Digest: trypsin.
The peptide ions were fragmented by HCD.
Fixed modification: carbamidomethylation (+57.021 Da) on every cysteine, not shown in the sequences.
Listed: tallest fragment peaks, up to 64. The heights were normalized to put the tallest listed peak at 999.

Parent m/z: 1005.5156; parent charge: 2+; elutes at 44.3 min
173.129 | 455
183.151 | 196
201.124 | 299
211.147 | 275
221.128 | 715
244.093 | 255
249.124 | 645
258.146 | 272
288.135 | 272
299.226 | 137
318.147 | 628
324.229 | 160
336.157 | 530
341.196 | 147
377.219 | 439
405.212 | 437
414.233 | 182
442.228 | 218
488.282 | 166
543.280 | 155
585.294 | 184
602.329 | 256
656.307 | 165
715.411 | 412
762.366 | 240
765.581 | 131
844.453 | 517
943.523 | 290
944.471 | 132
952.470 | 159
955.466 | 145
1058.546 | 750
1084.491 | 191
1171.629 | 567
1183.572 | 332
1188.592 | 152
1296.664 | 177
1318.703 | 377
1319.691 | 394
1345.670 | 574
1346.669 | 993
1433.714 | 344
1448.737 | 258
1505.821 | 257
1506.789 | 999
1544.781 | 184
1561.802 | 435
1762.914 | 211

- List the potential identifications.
  TFSINEFLDVELNNNLK
Match confidence: almost certain

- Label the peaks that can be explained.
  488.282 (y4) | 602.329 (y5) | 715.411 (y6) | 844.453 (y7) | 943.523 (y8) | 1058.546 (y9) | 1171.629 (y10) | 1318.703 (y11) | 1561.802 (y13) | 249.124 (b2) | 336.157 (b3) | 952.470 (b8) | 585.294 (y5-NH3) | 1544.781 (y13-NH3) | 318.147 (b3-H2O) | 221.128 (a2) | 173.129 (int SI-CO) | 201.124 (int SI) | 244.093 (int NE)

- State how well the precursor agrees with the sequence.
  The calculated value is m/z 1005.5126, and the resulting error is +3.0 ppm.

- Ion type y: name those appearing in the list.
  y4, y5, y6, y7, y8, y9, y10, y11 and y13.

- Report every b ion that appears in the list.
  b2, b3 and b8.

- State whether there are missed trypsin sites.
  No site was missed.